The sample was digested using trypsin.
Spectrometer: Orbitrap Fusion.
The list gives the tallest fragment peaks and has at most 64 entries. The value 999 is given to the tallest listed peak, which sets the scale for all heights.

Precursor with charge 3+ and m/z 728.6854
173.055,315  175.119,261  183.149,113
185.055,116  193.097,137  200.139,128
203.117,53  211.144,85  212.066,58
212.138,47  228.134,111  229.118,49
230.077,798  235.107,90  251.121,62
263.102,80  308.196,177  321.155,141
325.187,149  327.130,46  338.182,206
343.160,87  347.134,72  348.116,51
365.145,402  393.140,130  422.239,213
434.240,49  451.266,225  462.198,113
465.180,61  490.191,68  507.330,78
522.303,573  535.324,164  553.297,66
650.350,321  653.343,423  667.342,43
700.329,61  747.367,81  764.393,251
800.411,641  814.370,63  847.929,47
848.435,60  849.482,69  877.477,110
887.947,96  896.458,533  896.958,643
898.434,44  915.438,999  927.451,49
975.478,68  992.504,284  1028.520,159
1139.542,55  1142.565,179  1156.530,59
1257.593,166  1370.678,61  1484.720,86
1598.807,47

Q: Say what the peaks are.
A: 175.119 y1 | 338.182 y2 | 451.266 y3 | 522.303 y4 | 653.343 y5 | 800.411 y6 | 915.438 y7 | 1028.520 y8 | 1142.565 y9 | 1257.593 y10 | 1370.678 y11 | 1484.720 y12 | 847.929 y14++ | 896.458 y15++ | 173.055 b2 | 230.077 b3 | 393.140 b4 | 490.191 b5 | 700.329 b7 | 814.370 b8 | 927.451 b9 | 1156.530 b11 | 321.155 y2-NH3 | 434.240 y3-NH3 | 887.947 y15-NH3++ | 212.066 b3-H2O | 365.145 a4 | 462.198 a5 | 183.149 internal PL-CO | 200.139 internal LN-CO | 211.144 internal PL | 228.134 internal LN | 229.118 internal LD | 235.107 internal DF-CO | 263.102 internal DF | 308.196 internal PPL | 325.187 internal PLN | 343.160 internal NLD | 422.239 internal PPLN | 465.180 internal DFMA | 535.324 internal PPLNL | 553.297 internal PLNLD | 650.350 internal PPLNLD | 667.342 internal PLNLDN | 848.435 y14++ isotope | 896.958 y15++ isotope

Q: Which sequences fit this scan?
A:
1. DGGYPPLNLDNIDFMALYR	99%

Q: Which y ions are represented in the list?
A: y1, y2, y3, y4, y5, y6, y7, y8, y9, y10, y11, y12, y14 and y15.

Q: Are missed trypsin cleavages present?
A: No site was missed.